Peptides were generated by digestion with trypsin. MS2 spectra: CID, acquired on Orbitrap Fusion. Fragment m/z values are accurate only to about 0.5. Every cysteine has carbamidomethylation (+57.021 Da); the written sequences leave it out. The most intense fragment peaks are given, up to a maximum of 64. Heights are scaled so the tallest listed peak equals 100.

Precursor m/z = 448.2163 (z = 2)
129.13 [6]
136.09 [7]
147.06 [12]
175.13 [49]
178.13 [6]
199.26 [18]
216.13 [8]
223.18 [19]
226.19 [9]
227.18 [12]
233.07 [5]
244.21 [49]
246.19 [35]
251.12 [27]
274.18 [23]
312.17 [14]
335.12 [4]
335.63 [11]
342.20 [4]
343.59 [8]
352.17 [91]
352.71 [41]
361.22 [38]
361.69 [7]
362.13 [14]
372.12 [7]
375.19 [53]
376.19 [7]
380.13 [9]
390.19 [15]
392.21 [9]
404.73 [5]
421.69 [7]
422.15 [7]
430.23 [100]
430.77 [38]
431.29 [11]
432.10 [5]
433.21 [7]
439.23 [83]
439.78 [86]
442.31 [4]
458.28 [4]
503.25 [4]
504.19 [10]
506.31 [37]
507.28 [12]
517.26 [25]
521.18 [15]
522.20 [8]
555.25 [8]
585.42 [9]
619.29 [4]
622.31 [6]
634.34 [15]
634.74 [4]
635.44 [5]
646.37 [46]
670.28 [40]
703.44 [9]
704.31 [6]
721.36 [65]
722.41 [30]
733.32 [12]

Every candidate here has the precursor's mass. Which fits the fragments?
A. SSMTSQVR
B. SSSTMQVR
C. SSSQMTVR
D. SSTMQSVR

Choose C, SSSQMTVR. Matched b and y ions: 6 for A, 7 for B, 11 for C and 6 for D.

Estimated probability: 0.99
Fragment annotation: {"147.06": "a2", "175.13": "y1", "274.18": "y2", "361.22": "y6++", "372.12": "b4-H2O", "375.19": "y3", "376.19": "y3 iso1", "390.19": "b4", "404.73": "y7++", "439.23": "parent-H2O++", "503.25": "b5-H2O", "504.19": "b5-NH3", "506.31": "y4", "507.28": "y4 iso1", "521.18": "b5", "622.31": "b6", "634.34": "y5", "721.36": "y6", "722.41": "y6 iso1"}